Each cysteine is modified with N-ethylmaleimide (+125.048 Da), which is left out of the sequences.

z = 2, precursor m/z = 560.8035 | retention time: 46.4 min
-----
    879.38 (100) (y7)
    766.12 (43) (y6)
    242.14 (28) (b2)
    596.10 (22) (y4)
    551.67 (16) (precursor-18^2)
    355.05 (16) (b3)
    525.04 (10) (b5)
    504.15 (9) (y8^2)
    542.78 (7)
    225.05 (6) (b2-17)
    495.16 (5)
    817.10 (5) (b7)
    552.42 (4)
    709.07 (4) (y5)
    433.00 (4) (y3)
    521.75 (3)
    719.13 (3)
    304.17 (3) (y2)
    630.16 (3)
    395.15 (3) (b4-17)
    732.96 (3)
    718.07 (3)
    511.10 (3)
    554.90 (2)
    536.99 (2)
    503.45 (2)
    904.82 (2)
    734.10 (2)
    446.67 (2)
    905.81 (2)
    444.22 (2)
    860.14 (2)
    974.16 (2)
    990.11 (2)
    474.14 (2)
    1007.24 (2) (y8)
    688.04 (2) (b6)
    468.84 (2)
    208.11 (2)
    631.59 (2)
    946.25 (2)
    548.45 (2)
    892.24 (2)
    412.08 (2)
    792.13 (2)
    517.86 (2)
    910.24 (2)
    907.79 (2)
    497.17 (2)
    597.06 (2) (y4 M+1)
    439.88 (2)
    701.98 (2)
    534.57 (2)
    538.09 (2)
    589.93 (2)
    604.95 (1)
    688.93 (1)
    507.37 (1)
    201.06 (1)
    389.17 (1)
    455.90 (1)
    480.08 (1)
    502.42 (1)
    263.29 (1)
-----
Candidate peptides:
1. IQLGLYEER, probability 99%
Modifications: none | Molecular formula: C50H81N13O16 | Calculated monoisotopic mass: 1119.5924 Da | Explained intensity: 73% | Cleavages seen: 7 of 8 | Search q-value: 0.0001 | Residues the ladder does not order: E8-R9

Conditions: Digestion: trypsin. Instrument: Orbitrap Fusion Lumos (fragmentation by CID). Fragment masses are of low resolution, good to about 0.5 m/z.